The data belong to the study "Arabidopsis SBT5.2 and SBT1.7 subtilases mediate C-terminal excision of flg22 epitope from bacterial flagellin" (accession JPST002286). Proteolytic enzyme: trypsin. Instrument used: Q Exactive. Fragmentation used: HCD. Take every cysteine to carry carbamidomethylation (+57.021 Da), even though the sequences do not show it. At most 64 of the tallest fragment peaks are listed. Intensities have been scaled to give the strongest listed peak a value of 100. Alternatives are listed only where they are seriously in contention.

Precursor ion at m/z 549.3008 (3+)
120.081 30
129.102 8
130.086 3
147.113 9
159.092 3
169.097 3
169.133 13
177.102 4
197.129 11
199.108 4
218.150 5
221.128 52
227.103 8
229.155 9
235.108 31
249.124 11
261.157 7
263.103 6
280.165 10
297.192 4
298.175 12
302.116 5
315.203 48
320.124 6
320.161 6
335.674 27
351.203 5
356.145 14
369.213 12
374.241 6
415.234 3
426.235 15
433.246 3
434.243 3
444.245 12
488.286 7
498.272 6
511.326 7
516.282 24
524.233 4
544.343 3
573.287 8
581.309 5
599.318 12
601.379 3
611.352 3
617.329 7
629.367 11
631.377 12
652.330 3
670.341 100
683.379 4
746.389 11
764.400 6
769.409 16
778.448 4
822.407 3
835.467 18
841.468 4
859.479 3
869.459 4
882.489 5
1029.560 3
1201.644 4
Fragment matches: y1 +K at 147.113, y2 +A at 218.150, y3 +P at 315.203, y4 +E at 444.245, y5 +E at 573.287, y6 +P at 670.341, y6^2 at 335.674, y7 +V at 769.409, y8 +I at 882.489, y9 +F at 1029.560, y11 +TA at 1201.644, y12^3 +V at 434.243, b2 +TF at 249.124, b6 at 617.329, b7 +F at 764.400, y1-18 at 129.102, y1-17 at 130.086, y3-18 at 297.192, y3-17 at 298.175, y4-18 at 426.235, y6-18 at 652.330, b6-18 at 599.318, b7-18 at 746.389, b8-18 at 859.479, a2 at 221.128, internal-PA at 169.097, internal-PV-28 at 169.133, internal-PV at 197.129, internal-PE-28 at 199.108, internal-PE at 227.103, internal-TAF at 320.161, internal-PEE at 356.145, internal-PVTA at 369.213, internal-TAFI at 433.246, internal-PVTAF at 516.282, internal-PEEPA at 524.233, internal-PVTAFI at 629.367, Imm-F at 120.081
Ranking:
1. TFPVTAFIVPEEPAK (98%)
Mods: none
Molecular formula: C79H120N16O22
Source protein: Uncharacterized protein (AXX17_At1g09210, A0A178W8C5)
Location: 130-144
Measured neutral mass: 1644.881 Da
Probably mixed in: DFGFSGILGGK, charge 2, m/z 549.28; its peaks: y3 at 261.157, b2 at 263.103, b3 at 320.124, y4 at 374.241, y6 at 544.343, y7 at 631.377, y8 at 778.448, y9 at 835.467